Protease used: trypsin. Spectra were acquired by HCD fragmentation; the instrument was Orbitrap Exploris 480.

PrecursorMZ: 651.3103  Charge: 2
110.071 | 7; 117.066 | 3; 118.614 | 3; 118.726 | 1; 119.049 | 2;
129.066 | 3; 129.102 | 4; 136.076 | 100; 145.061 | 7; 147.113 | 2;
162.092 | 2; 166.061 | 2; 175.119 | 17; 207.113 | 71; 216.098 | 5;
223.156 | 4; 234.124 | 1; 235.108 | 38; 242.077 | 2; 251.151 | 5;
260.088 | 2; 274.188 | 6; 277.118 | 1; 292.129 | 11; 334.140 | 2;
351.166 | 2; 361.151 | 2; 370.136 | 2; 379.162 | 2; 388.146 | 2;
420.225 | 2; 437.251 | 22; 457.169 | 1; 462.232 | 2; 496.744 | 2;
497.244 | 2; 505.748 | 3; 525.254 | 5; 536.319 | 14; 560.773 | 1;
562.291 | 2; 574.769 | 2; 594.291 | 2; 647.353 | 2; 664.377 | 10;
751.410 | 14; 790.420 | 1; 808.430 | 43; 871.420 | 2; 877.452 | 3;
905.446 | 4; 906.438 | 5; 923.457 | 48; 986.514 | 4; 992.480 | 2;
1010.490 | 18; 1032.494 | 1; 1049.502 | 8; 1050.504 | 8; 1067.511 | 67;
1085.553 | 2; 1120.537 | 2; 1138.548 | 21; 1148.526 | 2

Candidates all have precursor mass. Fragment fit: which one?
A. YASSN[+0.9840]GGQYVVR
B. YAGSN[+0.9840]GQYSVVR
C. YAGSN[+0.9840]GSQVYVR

YAGSN[+0.9840]GSQVYVR (C).

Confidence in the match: very strong, 99%
Peak annotations:
136.076: imm. Y
207.113: a2
1067.511: y10
923.457: y8
808.430: y7
235.108: b2
437.251: y3
1138.548: y11
1010.490: y9
175.119: y1
751.410: y6
536.319: y4
292.129: b3
664.377: y5
1050.504: y10-H2O isotope
1049.502: y10-H2O
145.061: internal GS
274.188: y2
906.438: y8-NH3
216.098: internal SQ
525.254: y10-H2O^2+
905.446: y8-H2O
505.748: y9^2+
117.066: internal GS-CO
129.066: internal AG
462.232: y8^2+
242.077: internal GSN[+0.9840]-H2O
1120.537: y11-H2O
361.151: b4-H2O
379.162: b4
420.225: y3-NH3
992.480: y9-H2O
260.088: internal GSN[+0.9840]
351.166: a4
647.353: y5-NH3
497.244: y9-H2O^2+ isotope
496.744: y9-H2O^2+
388.146: internal N[+0.9840]GSQ
560.773: y11-H2O^2+
790.420: y7-H2O